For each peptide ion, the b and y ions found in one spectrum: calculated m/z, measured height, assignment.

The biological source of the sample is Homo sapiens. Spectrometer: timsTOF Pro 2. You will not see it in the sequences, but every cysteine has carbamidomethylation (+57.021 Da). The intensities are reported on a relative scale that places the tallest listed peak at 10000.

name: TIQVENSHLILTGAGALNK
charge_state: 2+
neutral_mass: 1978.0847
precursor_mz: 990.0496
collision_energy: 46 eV
peakList:
- [343.20, 6978, "b3"]
- [374.24, 8960, "y3"]
- [442.27, 9478, "b4"]
- [502.30, 3645, "y5"]
- [571.31, 8960, "b5"]
- [630.36, 5938, "y7"]
- [685.35, 2084, "b6"]
- [731.40, 6772, "y8"]
- [772.38, 938, "b7"]
- [844.49, 2084, "y9"]
- [909.44, 10000, "b8"]
- [957.57, 6978, "y10"]
- [1022.53, 4895, "b9"]
- [1070.66, 9165, "y11"]
- [1135.61, 8022, "b10"]
- [1207.72, 7603, "y12"]
- [1248.69, 8750, "b11"]
- [1406.76, 938, "b13"]
- [1408.79, 5312, "y14"]
- [1534.82, 938, "b15"]
- [1537.83, 5835, "y15"]

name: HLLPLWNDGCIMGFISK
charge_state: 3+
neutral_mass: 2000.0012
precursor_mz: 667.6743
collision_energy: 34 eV
peakList:
- [234.14, 2966, "y2"]
- [251.15, 7227, "b2"]
- [347.23, 1978, "y3"]
- [364.23, 10000, "b3"]
- [461.29, 2546, "b4"]
- [478.24, 4297, "y8++"]
- [494.30, 2776, "y4"]
- [495.26, 1940, "b8++"]
- [523.77, 3765, "b9++"]
- [551.32, 6084, "y5"]
- [564.26, 2966, "y10++"]
- [574.37, 7603, "b5"]
- [621.29, 3801, "y11++"]
- [682.36, 5552, "y6"]
- [760.45, 2395, "b6"]
- [795.44, 6045, "y7"]
- [819.39, 418, "y14++"]
- [874.49, 1674, "b7"]
- [955.47, 1940, "y8"]
- [989.52, 4106, "b8"]
- [1012.50, 2625, "y9"]
- [1046.54, 2281, "b9"]
- [1127.52, 1749, "y10"]
- [1206.57, 3650, "b10"]
- [1241.57, 3193, "y11"]

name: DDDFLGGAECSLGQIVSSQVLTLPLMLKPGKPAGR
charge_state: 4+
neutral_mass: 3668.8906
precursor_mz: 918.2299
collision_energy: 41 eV
peakList:
- [231.06, 2467, "b2"]
- [346.09, 3027, "b3"]
- [400.23, 6445, "y4"]
- [493.16, 9146, "b4"]
- [527.81, 3552, "y10++"]
- [584.36, 2302, "y11++"]
- [606.24, 4146, "b5"]
- [632.88, 3684, "y12++"]
- [663.26, 3354, "b6"]
- [682.40, 3157, "y7"]
- [689.42, 3289, "y13++"]
- [720.28, 2467, "b7"]
- [739.95, 7729, "y14++"]
- [791.32, 4111, "b8"]
- [796.49, 5854, "y15++"]
- [810.49, 3289, "y8"]
- [846.02, 1809, "y16++"]
- [910.05, 5098, "y17++"]
- [920.36, 3125, "b9"]
- [923.58, 691, "y9"]
- [953.57, 2993, "y18++"]
- [997.08, 10000, "y19++"]
- [1046.62, 6348, "y20++"]
- [1054.62, 1908, "y10"]
- [1080.39, 1776, "b10"]
- [1103.16, 1776, "y21++"]
- [1167.19, 3289, "y22++"]
- [1167.43, 2764, "b11"]
- [1195.70, 3323, "y23++"]
- [1252.24, 2434, "y24++"]
- [1264.76, 1644, "y12"]
- [1280.51, 1053, "b12"]
- [1337.53, 1250, "b13"]
- [1377.84, 3125, "y13"]
- [1465.59, 1415, "b14"]
- [1478.89, 954, "y14"]
- [1578.67, 2139, "b15"]
- [1591.97, 1710, "y15"]
- [1677.74, 855, "b16"]

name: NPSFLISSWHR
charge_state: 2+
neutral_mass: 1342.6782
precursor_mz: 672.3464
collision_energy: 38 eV
peakList:
- [299.14, 5811, "b3"]
- [446.20, 4246, "b4"]
- [498.26, 3574, "y3"]
- [559.29, 5195, "b5"]
- [585.29, 3521, "y4"]
- [672.32, 4861, "y5"]
- [672.37, 2625, "b6"]
- [785.41, 10000, "y6"]
- [898.49, 5586, "y7"]
- [1032.51, 2681, "b9"]
- [1045.56, 4692, "y8"]
- [1132.59, 2012, "y9"]
- [1229.64, 3127, "y10"]

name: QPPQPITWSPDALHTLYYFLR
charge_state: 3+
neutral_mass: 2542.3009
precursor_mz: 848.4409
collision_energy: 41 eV
peakList:
- [323.17, 3186, "b3"]
- [435.27, 4519, "y3"]
- [556.80, 5703, "y8++"]
- [598.33, 3777, "y4"]
- [613.34, 8594, "y9++"]
- [648.86, 5259, "y10++"]
- [754.90, 4741, "y12++"]
- [761.40, 6074, "y5"]
- [762.41, 5405, "b7"]
- [798.41, 10000, "y13++"]
- [874.48, 6372, "y6"]
- [891.45, 9482, "y14++"]
- [891.96, 8594, "b16++"]
- [941.98, 667, "y15++"]
- [948.49, 4741, "b8"]
- [975.53, 5776, "y7"]
- [1035.53, 6445, "b9"]
- [1047.05, 3408, "y17++"]
- [1112.59, 4297, "y8"]
- [1132.58, 4963, "b10"]
- [1159.60, 6890, "y19++"]
- [1225.67, 3630, "y9"]
- [1247.61, 1777, "b11"]
- [1508.79, 4370, "y12"]

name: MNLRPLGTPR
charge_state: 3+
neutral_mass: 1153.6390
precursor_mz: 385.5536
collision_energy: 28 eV
peakList:
- [272.17, 5474, "y5++"]
- [272.17, 7075, "y2"]
- [373.22, 6982, "y3"]
- [430.24, 6416, "y4"]
- [455.29, 9717, "y8++"]
- [512.31, 5190, "y9++"]
- [515.28, 1887, "b4"]
- [543.32, 5093, "y5"]
- [640.38, 10000, "y6"]

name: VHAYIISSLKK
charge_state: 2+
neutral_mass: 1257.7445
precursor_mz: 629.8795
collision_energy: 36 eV
peakList:
- [237.13, 8232, "b2"]
- [275.21, 7119, "y2"]
- [308.17, 4343, "b3"]
- [388.29, 5303, "y3"]
- [471.24, 4849, "b4"]
- [475.32, 3435, "y4"]
- [562.36, 5200, "y5"]
- [584.32, 3181, "b5"]
- [675.44, 3635, "y6"]
- [697.40, 1313, "b6"]
- [788.52, 4597, "y7"]
- [871.47, 2424, "b8"]
- [951.59, 5303, "y8"]
- [984.55, 3484, "b9"]
- [1022.62, 10000, "y9"]
- [1159.68, 5352, "y10"]

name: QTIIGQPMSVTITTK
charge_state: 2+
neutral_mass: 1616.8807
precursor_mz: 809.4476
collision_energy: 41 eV
peakList:
- [230.11, 4285, "b2"]
- [343.20, 10000, "b3"]
- [349.21, 6753, "y3"]
- [456.28, 5132, "b4"]
- [462.29, 7080, "y4"]
- [513.30, 5908, "b5"]
- [563.34, 4741, "y5"]
- [641.36, 3311, "b6"]
- [662.41, 4675, "y6"]
- [880.48, 5649, "y8"]
- [977.53, 7012, "y9"]
- [1055.56, 1364, "b10"]
- [1105.59, 4092, "y10"]
- [1162.61, 2727, "y11"]
- [1275.70, 3701, "y12"]
- [1471.78, 1624, "b14"]

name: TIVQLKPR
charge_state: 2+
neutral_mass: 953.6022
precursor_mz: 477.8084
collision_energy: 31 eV
peakList:
- [272.17, 9307, "y2"]
- [314.21, 6665, "b3"]
- [400.27, 9790, "y3"]
- [442.27, 7363, "b4"]
- [513.35, 10000, "y4"]
- [641.41, 4792, "y5"]
- [740.48, 625, "y6"]

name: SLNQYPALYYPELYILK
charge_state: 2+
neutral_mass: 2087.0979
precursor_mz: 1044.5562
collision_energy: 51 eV
peakList:
- [443.22, 9814, "b4"]
- [536.34, 4443, "y4"]
- [606.29, 10000, "b5"]
- [649.43, 4536, "y5"]
- [774.38, 9814, "b7"]
- [875.52, 7407, "y7"]
- [887.46, 8613, "b8"]
- [1038.59, 3518, "y8"]
- [1201.65, 3057, "y9"]
- [1314.73, 3704, "y10"]
- [1385.77, 3240, "y11"]
- [1482.82, 2130, "y12"]
- [1645.89, 3796, "y13"]

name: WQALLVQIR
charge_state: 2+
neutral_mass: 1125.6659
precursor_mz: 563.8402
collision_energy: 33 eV
peakList:
- [288.20, 1272, "y2"]
- [315.15, 1366, "b2"]
- [386.18, 977, "b3"]
- [416.26, 1754, "y3"]
- [499.27, 950, "b4"]
- [515.33, 629, "y4"]
- [612.35, 844, "b5"]
- [628.41, 4993, "y5"]
- [711.42, 1245, "b6"]
- [741.50, 2556, "y6"]
- [812.54, 10000, "y7"]
- [940.59, 2383, "y8"]

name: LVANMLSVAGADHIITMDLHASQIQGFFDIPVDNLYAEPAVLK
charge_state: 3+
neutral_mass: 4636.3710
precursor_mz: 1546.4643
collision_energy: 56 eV
peakList:
- [502.29, 6064, "y9++"]
- [527.36, 4253, "y5"]
- [828.46, 10000, "b8"]
- [890.50, 4094, "y8"]
- [1117.63, 5356, "y10"]
- [1268.16, 709, "y23++"]
- [1548.77, 4961, "b29++"]

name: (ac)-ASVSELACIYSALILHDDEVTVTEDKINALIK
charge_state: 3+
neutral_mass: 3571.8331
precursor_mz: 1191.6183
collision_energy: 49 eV
peakList:
- [516.23, 2205, "b5"]
- [629.31, 10000, "b6"]
- [672.89, 5269, "y12++"]
- [700.35, 4141, "b7"]
- [799.54, 3708, "y7"]
- [860.38, 2366, "b8"]
- [914.57, 591, "y8"]
- [973.47, 3118, "b9"]
- [1144.66, 3064, "y10"]
- [1175.65, 2795, "y21++"]
- [1219.16, 4624, "y22++"]
- [1300.69, 4355, "y23++"]
- [1357.24, 2312, "y24++"]
- [1437.25, 8765, "y25++"]
- [1443.84, 3872, "y13"]
- [1637.35, 3333, "y29++"]